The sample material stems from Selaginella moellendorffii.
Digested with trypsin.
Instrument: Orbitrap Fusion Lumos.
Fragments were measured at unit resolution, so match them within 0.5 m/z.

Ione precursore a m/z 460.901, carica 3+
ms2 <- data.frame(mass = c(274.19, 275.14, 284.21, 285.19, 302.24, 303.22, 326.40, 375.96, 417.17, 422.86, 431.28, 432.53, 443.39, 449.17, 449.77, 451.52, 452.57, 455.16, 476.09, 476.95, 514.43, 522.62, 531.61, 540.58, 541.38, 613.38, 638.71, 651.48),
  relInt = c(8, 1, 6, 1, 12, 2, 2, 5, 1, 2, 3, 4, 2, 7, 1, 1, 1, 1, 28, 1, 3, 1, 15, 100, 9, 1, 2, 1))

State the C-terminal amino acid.
Residue: arginine (R).

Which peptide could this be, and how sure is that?
- DWESLVHPLER - 99%

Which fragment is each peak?
540.58 y9++
476.09 y8++
531.61 y9-H2O++
302.24 b2+
274.19 a2+
284.21 b2-H2O+
375.96 y6++
432.53 y7++
431.28 b3+
514.43 y4+
326.40 y5++
651.48 y5+

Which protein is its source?
oligopeptidase A (SELMODRAFT_439159, D8R0T9), residues 55 to 65; the same sequence is also encoded elsewhere (other genes: 1).

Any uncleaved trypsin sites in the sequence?
It has none.

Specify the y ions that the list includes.
y4, y5, y6, y7, y8 and y9.

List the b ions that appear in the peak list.
b2 and b3.